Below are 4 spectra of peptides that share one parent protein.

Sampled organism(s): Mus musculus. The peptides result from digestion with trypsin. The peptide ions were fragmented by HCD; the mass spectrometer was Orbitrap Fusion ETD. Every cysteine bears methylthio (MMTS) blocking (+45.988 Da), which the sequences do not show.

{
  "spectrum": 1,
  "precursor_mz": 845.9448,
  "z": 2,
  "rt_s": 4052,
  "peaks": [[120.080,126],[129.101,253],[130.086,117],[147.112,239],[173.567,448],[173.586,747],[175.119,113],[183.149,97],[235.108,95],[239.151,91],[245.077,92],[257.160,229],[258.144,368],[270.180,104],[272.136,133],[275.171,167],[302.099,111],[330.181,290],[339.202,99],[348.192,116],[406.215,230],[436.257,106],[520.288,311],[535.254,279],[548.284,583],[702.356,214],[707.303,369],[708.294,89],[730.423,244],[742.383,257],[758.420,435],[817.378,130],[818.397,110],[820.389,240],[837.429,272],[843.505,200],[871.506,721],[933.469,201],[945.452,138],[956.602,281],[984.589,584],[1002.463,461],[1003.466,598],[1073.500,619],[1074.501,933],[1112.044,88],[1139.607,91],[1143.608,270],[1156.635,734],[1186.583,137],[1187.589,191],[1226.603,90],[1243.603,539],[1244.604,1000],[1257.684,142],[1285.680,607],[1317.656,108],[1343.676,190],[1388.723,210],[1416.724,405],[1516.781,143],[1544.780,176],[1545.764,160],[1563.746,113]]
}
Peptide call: RDYLPILLGDEMQK
ID confidence: very strong, 99%
Peak identities: {"b10": 1156.64, "b7": 871.51, "b11": 1285.68, "b8": 984.59, "b4": 548.28, "b6": 758.42, "b12": 1416.72, "y6": 707.30, "y2-NH3": 258.14, "a4": 520.29, "y4": 535.25, "precursor-NH3(2+)": 837.43, "y10": 1143.61, "y1-H2O": 129.10, "a6": 730.42, "y7": 820.39, "y1": 147.11, "y3": 406.22, "y2-H2O": 257.16, "a12": 1388.72, "y8": 933.47, "a7": 843.51, "b13": 1544.78, "y2": 275.17, "y13-H2O": 1516.78, "a11": 1257.68, "b2": 272.14, "y1-NH3": 130.09, "int GDE": 302.10, "b7(2+)": 436.26, "int DE": 245.08, "b10-NH3": 1139.61}

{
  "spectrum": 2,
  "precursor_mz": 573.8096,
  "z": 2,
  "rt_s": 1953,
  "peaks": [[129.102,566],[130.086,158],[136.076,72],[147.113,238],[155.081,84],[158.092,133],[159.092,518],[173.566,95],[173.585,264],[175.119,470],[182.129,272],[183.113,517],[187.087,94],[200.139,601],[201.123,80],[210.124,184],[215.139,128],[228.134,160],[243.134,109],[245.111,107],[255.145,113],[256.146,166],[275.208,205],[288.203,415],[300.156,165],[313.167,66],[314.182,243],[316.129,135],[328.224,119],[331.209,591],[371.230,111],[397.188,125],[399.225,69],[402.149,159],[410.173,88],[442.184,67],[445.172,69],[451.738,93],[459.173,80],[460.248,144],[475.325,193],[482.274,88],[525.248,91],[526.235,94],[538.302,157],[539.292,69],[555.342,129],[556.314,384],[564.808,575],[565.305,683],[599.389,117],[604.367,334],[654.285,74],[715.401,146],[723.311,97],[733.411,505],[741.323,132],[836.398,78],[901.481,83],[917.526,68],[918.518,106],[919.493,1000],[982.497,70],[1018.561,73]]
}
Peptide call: QVWEESLKK
ID confidence: very strong, 99%
Peak identities: {"y7": 919.49, "precursor-H2O(2+) M+1": 565.31, "a2": 200.14, "precursor-H2O(2+)": 564.81, "y1-H2O": 129.10, "immonium W": 159.09, "int SL-H2O": 183.11, "y6": 733.41, "y5": 604.37, "y1": 147.11, "y2": 275.21, "y4": 475.33, "b2-H2O": 210.12, "b2": 228.13, "y1-NH3": 130.09, "y6-H2O": 715.40, "y7(2+)": 460.25, "int WE": 316.13, "b6-H2O": 741.32, "b3-NH3": 397.19, "b4-NH3": 526.24, "y7-NH3(2+)": 451.74, "b4-H2O": 525.25, "y7-H2O": 901.48, "int SL": 201.12, "b5-H2O": 654.29, "y8": 1018.56, "b8-H2O": 982.50, "int WEE": 445.17}

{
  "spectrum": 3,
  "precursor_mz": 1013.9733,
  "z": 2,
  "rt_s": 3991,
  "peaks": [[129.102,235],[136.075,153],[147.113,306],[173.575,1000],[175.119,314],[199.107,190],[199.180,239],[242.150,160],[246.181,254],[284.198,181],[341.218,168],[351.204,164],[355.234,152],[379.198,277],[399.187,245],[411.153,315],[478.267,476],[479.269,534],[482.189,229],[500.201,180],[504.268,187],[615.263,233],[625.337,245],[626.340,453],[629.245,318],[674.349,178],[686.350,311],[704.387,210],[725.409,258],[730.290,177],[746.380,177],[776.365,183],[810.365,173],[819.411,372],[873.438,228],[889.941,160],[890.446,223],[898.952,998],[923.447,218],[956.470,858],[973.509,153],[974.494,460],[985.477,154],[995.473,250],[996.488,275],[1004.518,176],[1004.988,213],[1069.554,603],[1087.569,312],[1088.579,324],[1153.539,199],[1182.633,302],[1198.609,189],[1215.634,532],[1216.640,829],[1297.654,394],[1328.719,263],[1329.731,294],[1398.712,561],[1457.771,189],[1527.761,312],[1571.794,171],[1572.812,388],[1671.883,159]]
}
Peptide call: DDPTAETDIIHDTVEEVK
ID confidence: very strong, 99%
Peak identities: {"y16(2+)": 898.95, "y8": 956.47, "y9": 1069.55, "y12": 1398.71, "y11": 1297.65, "y7": 819.41, "b6": 629.25, "b4-H2O": 411.15, "y13": 1527.76, "y1": 147.11, "y10": 1182.63, "y2": 246.18, "int PTAE": 399.19, "y1-H2O": 129.10, "int PTAETD": 615.26, "b5-H2O": 482.19, "y16-NH3(2+)": 890.45, "y6": 704.39, "y4": 504.27, "b5": 500.20, "b7": 730.29, "y16-H2O(2+)": 889.94}

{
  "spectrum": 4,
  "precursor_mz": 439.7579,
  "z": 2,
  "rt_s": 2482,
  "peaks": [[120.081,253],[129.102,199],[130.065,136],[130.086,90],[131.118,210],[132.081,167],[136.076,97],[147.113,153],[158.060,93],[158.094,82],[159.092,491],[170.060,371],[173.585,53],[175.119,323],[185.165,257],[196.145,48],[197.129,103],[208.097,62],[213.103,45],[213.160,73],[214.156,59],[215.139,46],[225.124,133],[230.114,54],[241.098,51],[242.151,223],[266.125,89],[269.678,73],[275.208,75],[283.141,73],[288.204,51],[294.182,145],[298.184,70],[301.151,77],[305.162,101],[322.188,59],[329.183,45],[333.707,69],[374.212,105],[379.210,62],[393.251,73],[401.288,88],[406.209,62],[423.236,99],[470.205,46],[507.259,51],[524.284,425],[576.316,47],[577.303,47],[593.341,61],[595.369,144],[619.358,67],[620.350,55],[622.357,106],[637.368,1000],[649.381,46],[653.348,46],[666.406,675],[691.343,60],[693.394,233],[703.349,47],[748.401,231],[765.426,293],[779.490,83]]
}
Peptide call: IQITTFR
ID confidence: very strong, 99%
Peak identities: {"y5": 637.37, "y4": 524.28, "y1": 175.12, "y6": 765.43, "immonium F": 120.08, "y6-NH3": 748.40, "b2": 242.15, "b2-NH3": 225.12, "y6-H2O(2+)": 374.21, "int IT-H2O": 197.13, "y2-NH3": 305.16, "y3": 423.24, "y1-NH3": 158.09, "y5-H2O": 619.36, "y3-NH3": 406.21, "a2": 214.16, "y2": 322.19, "y4-NH3": 507.26, "int IT": 215.14}

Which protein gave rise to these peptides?
Lactoperoxidase (Lpo, Q5SW46).

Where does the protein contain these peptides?
DDPTAETDIIHDTVEEVK (25-42), QVWEESLKK (89-97), IQITTFR (419-425), RDYLPILLGDEMQK (425-438).

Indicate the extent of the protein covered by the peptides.
The sequence coverage is 47 of 710 residues, equal to 7%.